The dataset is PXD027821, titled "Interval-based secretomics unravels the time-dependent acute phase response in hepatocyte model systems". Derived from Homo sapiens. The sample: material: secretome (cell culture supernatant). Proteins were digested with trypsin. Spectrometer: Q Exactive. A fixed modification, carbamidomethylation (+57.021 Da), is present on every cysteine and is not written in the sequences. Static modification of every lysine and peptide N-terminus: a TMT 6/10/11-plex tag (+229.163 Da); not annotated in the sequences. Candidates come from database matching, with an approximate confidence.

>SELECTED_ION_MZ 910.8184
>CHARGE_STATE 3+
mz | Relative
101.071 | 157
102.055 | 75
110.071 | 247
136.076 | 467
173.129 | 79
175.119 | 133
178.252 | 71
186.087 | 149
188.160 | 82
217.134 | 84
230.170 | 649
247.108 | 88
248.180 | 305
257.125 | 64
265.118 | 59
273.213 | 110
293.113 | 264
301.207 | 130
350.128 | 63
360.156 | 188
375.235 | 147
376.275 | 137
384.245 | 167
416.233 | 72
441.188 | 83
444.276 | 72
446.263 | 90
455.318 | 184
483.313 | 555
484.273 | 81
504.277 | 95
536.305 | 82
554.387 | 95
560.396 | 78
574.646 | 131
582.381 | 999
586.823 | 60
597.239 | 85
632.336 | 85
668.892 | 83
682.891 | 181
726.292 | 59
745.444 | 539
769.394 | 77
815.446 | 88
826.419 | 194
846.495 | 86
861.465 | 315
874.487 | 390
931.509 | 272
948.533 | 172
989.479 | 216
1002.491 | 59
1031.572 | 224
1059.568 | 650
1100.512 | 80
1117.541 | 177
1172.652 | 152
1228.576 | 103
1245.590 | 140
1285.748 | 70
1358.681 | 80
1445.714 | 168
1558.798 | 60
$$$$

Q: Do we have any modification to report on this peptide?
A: No, none to report.

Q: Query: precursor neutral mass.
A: It comes to 2729.433 Da, via (m/z − 1.00728) × 3.

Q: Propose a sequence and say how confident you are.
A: PGVVYEGQLISIQQYGHQEVTR, almost certain, 99%

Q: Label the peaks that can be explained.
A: 101.071 imm(Q) | 102.055 imm(E) | 110.071 imm(H) | 136.076 imm(Y) | 175.119 y1 | 186.087 internal GQ | 230.170 intact tag | 257.125 internal QQ | 265.118 internal YE-CO | 293.113 internal YE | 375.235 y3 | 384.245 b2 | 455.318 a3 | 483.313 b3 | 504.277 y4 | 554.387 a4 | 582.381 b4 | 632.336 y5 | 745.444 b5 | 769.394 y6 | 826.419 y7 | 846.495 a6 | 874.487 b6 | 931.509 b7 | 989.479 y8 | 1031.572 a8 | 1059.568 b8 | 1100.512 y9-NH3 | 1117.541 y9 | 1172.652 b9 | 1228.576 y10-NH3 | 1245.590 y10 | 1358.681 y11 | 1445.714 y12 | 1558.798 y13

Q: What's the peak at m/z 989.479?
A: That's y8 at m/z 989.479, in other words the last 8 residues (YGHQEVTR), charge 1+.

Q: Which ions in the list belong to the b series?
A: b2, b3, b4, b5, b6, b7, b8 and b9.

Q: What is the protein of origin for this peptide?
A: Fibronectin (FN1, P02751), residues 673 to 694.

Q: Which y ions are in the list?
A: y1, y3, y4, y5, y6, y7, y8, y9, y10, y11, y12 and y13.